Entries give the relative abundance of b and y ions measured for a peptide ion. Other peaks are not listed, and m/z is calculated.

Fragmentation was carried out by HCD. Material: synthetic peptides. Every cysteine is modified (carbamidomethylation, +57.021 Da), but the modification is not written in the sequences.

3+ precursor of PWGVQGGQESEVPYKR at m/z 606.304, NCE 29
175.119,0.10 "y1"
282.169,0.23 "y4(2+)"
284.139,0.26 "b2"
303.214,0.02 "y2"
331.703,0.12 "y5(2+)"
341.161,0.13 "b3"
439.740,0.06 "y7(2+)"
440.229,0.17 "b4"
466.277,0.05 "y3"
504.261,0.03 "y8(2+)"
563.330,1.00 "y4"
568.288,0.24 "b5"
568.291,0.24 "y9(2+)"
596.801,0.02 "y10(2+)"
625.309,0.22 "b6"
625.312,0.22 "y11(2+)"
662.398,0.18 "y5"
682.331,0.06 "b7"
689.341,0.16 "y12(2+)"
738.876,0.06 "y13(2+)"
767.386,0.65 "y14(2+)"
791.441,0.11 "y6"
810.389,0.09 "b8"
860.426,0.23 "y15(2+)"
878.473,0.24 "y7"
939.432,0.09 "b9"
1007.516,0.10 "y8"
1026.464,0.03 "b10"
1155.506,0.13 "b11"
1249.617,0.05 "y11"
1254.575,0.03 "b12"

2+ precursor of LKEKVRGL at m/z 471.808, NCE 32
189.123,0.01 "y2"
242.186,0.11 "b2"
345.224,0.03 "y3"
351.219,0.02 "y6(2+)"
371.229,0.07 "b3"
377.750,0.02 "b6(2+)"
406.261,0.02 "b7(2+)"
415.266,0.60 "y7(2+)"
444.293,0.10 "y4"
499.324,0.01 "b4"
572.388,0.26 "y5"
598.392,0.01 "b5"
701.430,1.00 "y6"
829.525,0.08 "y7"

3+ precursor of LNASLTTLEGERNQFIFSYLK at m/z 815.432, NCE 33
147.113,0.34 "y1"
228.134,1.00 "b2"
260.197,0.29 "y2"
299.171,0.26 "b3"
386.203,0.13 "b4"
423.260,0.15 "y3"
510.292,0.22 "y4"
657.361,0.26 "y5"
658.362,0.08 "y10(2+)"
751.394,0.17 "y12(2+)"
815.915,0.67 "y13(2+)"
872.457,0.14 "y14(2+)"
917.513,0.09 "y7"
922.981,0.21 "y15(2+)"
973.505,0.64 "y16(2+)"
1030.047,0.26 "y17(2+)"
1073.563,0.40 "y18(2+)"
1109.081,0.43 "y19(2+)"
1166.103,0.10 "y20(2+)"
1501.780,0.10 "y12"

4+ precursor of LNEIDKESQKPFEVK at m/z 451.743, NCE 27
147.113,0.24 "y1"
228.134,0.17 "b2"
246.181,0.27 "y2"
310.176,0.12 "y5(2+)"
357.177,0.09 "b3"
374.224,0.05 "y6(2+)"
445.570,0.17 "y11(3+)"
481.769,0.12 "y8(2+)"
483.265,0.13 "y12(3+)"
526.279,0.24 "y13(3+)"
546.290,0.12 "y9(2+)"
553.286,0.07 "b14(3+)"
564.293,1.00 "y14(3+)"
610.338,0.10 "y10(2+)"
619.345,0.42 "y5"
667.851,0.34 "y11(2+)"
715.370,0.07 "b12(2+)"
724.393,0.36 "y12(2+)"
747.440,0.05 "y6"
788.914,0.04 "y13(2+)"
829.425,0.03 "b14(2+)"

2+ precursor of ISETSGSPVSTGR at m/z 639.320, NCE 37
175.119,0.08 "y1"
201.123,0.19 "b2"
232.140,0.06 "y2"
308.674,0.11 "y6(2+)"
330.166,0.04 "b3"
333.188,0.08 "y3"
420.220,0.24 "y4"
519.289,0.06 "y5"
616.341,1.00 "y6"
703.373,0.21 "y7"
760.395,0.93 "y8"
847.427,0.83 "y9"
948.474,0.66 "y10"
1077.517,0.31 "y11"
1164.549,0.37 "y12"

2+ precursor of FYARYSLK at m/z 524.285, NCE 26
147.113,0.57 "y1"
260.197,0.11 "y2"
311.139,0.16 "b2"
347.229,0.04 "y3"
369.219,0.04 "y6(2+)"
394.690,0.04 "b6(2+)"
450.751,0.16 "y7(2+)"
510.292,0.03 "y4"
538.277,0.04 "b4"
666.393,0.04 "y5"
701.341,0.03 "b5"
737.430,0.71 "y6"
788.373,0.31 "b6"
900.494,0.27 "y7"
901.457,1.00 "b7"

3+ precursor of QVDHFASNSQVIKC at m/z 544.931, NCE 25
179.048,0.33 "y1"
228.134,0.07 "b2"
260.152,0.07 "y4(2+)"
307.143,0.71 "y2"
314.148,0.06 "b5(2+)"
324.181,0.05 "y5(2+)"
349.666,0.05 "b6(2+)"
367.697,0.11 "y6(2+)"
393.182,0.05 "b7(2+)"
420.228,0.83 "y3"
424.718,0.03 "y7(2+)"
450.204,0.12 "b8(2+)"
480.220,0.07 "b4"
493.720,0.29 "b9(2+)"
519.296,1.00 "y4"
557.749,0.17 "b10(2+)"
577.287,0.01 "y10(2+)"
607.283,0.10 "b11(2+)"
627.289,0.05 "b5"
645.817,0.01 "y11(2+)"
647.354,0.25 "y5"
698.326,0.11 "b6"
703.330,0.09 "y12(2+)"
734.387,0.25 "y6"
752.864,0.04 "y13(2+)"
785.358,0.13 "b7"
848.429,0.08 "y7"
899.401,0.14 "b8"
935.461,0.09 "y8"
986.433,0.08 "b9"
1006.499,0.04 "y9"
1114.491,0.06 "b10"
1213.560,0.01 "b11"
1326.644,0.02 "b12"

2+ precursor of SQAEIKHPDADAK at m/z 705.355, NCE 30
147.113,0.15 "y1"
216.098,0.36 "b2"
218.150,1.00 "y2"
416.178,0.36 "b4"
597.809,0.26 "y11(2+)"
616.294,0.98 "y6"
753.353,0.76 "y7"
881.448,0.23 "y8"
994.532,0.31 "y9"
1192.559,0.30 "b11"
1194.611,0.35 "y11"

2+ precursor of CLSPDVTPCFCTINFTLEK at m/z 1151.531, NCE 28
147.113,0.05 "y1"
274.122,0.21 "b2"
276.155,0.04 "y2"
361.154,0.41 "b3"
389.239,0.05 "y3"
490.287,0.11 "y4"
573.234,0.05 "b5"
637.356,0.03 "y5"
672.302,0.23 "b6"
751.398,0.16 "y6"
765.360,0.22 "y12(2+)"
773.350,0.32 "b7"
815.884,0.04 "y13(2+)"
965.530,0.04 "y8"
971.458,0.75 "y16(2+)"
1014.974,0.30 "y17(2+)"
1125.561,0.14 "y9"
1272.629,0.04 "y10"
1432.660,0.05 "y11"
1529.713,1.00 "y12"
1630.760,0.31 "y13"

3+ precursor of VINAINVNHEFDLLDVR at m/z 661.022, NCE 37
175.119,0.16 "y1"
213.160,0.20 "b2"
274.187,1.00 "y2"
308.195,0.01 "y5(2+)"
327.203,0.14 "b3"
389.214,0.07 "y3"
398.240,0.06 "b4"
502.298,0.06 "y4"
572.293,0.07 "y9(2+)"
615.382,0.25 "y5"
625.367,0.01 "b6"
626.328,0.01 "b11(2+)"
629.315,0.05 "y10(2+)"
678.849,0.02 "y11(2+)"
683.841,0.02 "b12(2+)"
730.409,0.09 "y6"
735.870,0.07 "y12(2+)"
792.412,0.04 "y13(2+)"
827.931,0.03 "y14(2+)"
877.478,0.22 "y7"
884.952,0.04 "y15(2+)"
941.495,0.01 "y16(2+)"
1006.520,0.19 "y8"
1143.579,0.15 "y9"
1257.622,0.16 "y10"
1356.691,0.04 "y11"
1366.675,0.01 "b12"
1470.734,0.07 "y12"
1583.818,0.01 "y13"

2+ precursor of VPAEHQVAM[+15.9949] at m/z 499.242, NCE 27
166.053,0.44 "y1"
197.128,0.05 "b2"
237.090,0.36 "y2"
268.166,0.01 "b3"
331.666,0.07 "b6(2+)"
336.159,0.03 "y3"
381.201,0.07 "b7(2+)"
397.208,0.01 "b4"
401.182,0.01 "y7(2+)"
416.719,0.08 "b8(2+)"
449.708,1.00 "y8(2+)"
464.217,0.02 "y4"
534.267,0.04 "b5"
601.276,0.03 "y5"
662.326,0.23 "b6"
730.319,0.02 "y6"
761.394,0.25 "b7"
801.356,0.18 "y7"
832.431,0.26 "b8"
898.409,0.19 "y8"

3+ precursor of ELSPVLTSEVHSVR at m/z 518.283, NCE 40
175.119,1.00 "y1"
243.134,0.34 "b2"
299.177,0.11 "y5(2+)"
361.219,0.19 "y3"
407.214,0.09 "y7(2+)"
457.738,0.11 "y8(2+)"
498.278,0.48 "y4"
597.347,0.16 "y5"
726.389,0.12 "y6"
813.421,0.45 "y7"
914.469,0.80 "y8"
1027.553,0.35 "y9"
1126.621,0.09 "y10"

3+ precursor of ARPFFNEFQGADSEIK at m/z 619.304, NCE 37
147.113,0.26 "y1"
228.146,0.26 "b2"
260.197,0.34 "y2"
310.171,0.02 "b5(2+)"
367.193,0.07 "b6(2+)"
389.239,0.04 "y3"
424.211,0.02 "y8(2+)"
431.714,0.11 "b7(2+)"
472.267,0.29 "b4"
476.271,0.34 "y4"
505.248,0.02 "b8(2+)"
619.335,0.39 "b5"
662.336,0.10 "y6"
719.357,0.79 "y7"
733.378,0.55 "b6"
847.416,0.15 "y8"
862.421,1.00 "b7"
994.484,0.09 "y9"
1009.489,0.12 "b8"